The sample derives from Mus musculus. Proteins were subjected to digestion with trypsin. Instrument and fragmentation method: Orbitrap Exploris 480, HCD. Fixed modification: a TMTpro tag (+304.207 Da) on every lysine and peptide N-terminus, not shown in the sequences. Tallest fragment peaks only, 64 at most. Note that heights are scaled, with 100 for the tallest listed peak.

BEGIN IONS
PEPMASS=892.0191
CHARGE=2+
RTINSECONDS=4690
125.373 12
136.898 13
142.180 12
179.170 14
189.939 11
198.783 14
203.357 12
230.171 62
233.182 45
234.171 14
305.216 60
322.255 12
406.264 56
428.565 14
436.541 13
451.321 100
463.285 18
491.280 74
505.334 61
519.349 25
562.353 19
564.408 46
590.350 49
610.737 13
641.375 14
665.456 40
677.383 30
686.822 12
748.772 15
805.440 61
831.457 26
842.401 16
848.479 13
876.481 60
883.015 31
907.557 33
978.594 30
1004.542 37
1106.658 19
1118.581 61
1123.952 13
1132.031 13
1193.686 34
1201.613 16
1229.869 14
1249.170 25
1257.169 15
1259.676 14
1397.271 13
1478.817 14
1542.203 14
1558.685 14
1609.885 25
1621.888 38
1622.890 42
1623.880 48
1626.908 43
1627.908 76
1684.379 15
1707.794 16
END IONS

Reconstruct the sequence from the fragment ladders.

For the precursor at m/z 892.0191 in charge state 2+, the neutral mass is 1782.024 Da.

y ladder, read from the C-terminal end, beginning with water plus a proton (19.018):
y1 451.321: +432.303 = K(+304.21)
y2 564.408: +113.087 = L/I
y3 665.456: +101.048 = T
y5 907.557: +242.101 = a gap that could be N + Q
y6 978.594: +71.037 = A
y7 1106.658: +128.064 = Q
y8 1193.686: +87.028 = S
What is left from the last y ion to MH+: 589.34 = a gap that could be E + R, or V + W, after taking off the terminal +304.21

b ions, from the N-terminus, starting at a proton (1.007):
b? 491.280: +490.273 = a gap that could be W, or A + D, or E + G, after taking off the terminal +304.21
b? 590.350: +99.070 = V
b? 677.383: +87.033 = S
b? 805.440: +128.057 = Q
b? 876.481: +71.041 = A
b? 1004.542: +128.061 = Q
b? 1118.581: +114.039 = N
Mass difference, last b ion to MH+ minus H2O: 646.44 = an unresolved gap

Combined: <490.273>VSQAQNTLK. These steps give only the mass of each gap. L is written for L/I.

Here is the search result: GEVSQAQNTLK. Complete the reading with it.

The gap of 490.273 is [TMTpro]-GE, calculated 490.271.
Peptide mass: 1782.013 Da (calculated).

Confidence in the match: 0.99
Fragment matches: 305.216 is whole tag, 451.321 is y1, 463.285 is a2, 491.280 is b2, 562.353 is a3, 564.408 is y2, 590.350 is b3, 665.456 is y3, 677.383 is b4, 805.440 is b5, 848.479 is a6, 876.481 is b6, 883.015 is parent-H2O++, 907.557 is y5, 978.594 is y6, 1004.542 is b7, 1106.658 is y7, 1118.581 is b8, 1193.686 is y8, 1201.613 is b9-H2O